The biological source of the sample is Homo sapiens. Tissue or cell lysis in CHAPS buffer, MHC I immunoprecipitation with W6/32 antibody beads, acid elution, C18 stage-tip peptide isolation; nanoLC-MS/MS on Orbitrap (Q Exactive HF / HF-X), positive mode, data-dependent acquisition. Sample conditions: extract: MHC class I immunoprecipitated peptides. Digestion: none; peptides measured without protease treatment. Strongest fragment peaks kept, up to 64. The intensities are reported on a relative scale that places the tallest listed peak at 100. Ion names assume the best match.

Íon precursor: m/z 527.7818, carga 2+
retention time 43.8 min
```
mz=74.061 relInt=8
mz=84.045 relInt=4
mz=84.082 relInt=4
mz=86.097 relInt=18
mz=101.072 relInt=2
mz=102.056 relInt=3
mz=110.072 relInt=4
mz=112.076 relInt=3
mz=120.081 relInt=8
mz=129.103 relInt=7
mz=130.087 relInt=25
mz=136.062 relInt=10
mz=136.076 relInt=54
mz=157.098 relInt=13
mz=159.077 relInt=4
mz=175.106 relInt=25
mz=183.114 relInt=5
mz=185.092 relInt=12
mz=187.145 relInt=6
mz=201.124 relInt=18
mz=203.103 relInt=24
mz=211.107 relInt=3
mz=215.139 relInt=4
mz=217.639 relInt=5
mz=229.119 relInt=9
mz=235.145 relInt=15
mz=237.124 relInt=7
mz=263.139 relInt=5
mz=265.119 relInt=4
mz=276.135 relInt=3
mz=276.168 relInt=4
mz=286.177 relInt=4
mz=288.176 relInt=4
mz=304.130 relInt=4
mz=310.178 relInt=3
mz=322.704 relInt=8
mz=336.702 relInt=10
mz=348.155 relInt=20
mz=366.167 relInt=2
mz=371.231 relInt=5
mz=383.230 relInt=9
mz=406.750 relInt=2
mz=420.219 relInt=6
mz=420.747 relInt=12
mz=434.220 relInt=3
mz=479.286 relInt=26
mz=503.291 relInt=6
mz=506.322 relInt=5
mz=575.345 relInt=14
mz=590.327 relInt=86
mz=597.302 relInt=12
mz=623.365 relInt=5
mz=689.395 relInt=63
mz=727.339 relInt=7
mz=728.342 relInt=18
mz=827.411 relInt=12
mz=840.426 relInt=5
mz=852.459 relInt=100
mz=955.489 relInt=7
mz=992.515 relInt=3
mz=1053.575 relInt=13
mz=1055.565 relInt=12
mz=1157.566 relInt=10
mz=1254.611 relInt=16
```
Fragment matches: 276.168 y(2) +TR, 503.291 y(4) +NL, 590.327 y(5) +S, 689.395 y(6) +V, 852.459 y(7) +Y, 203.103 b(2) +TT, 366.167 b(3) +Y, 185.092 b(2)-H2O, 348.155 b(3)-H2O, 74.061 a(1), 175.106 a(2), 187.145 internal LT-CO, 215.139 internal LT, 235.145 internal YV-CO, 237.124 internal TY-CO, 263.139 internal YV, 265.119 internal TY, 86.097 immonium L/I, 136.076 immonium Y
Call: TTYVSNLTR
Conf.: 99%
Mass error: +3.4 ppm
Matched intensity: 56%
Bond coverage: 5 of 8
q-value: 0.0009
Organism: Homo sapiens
Observed mass: 1053.549 Da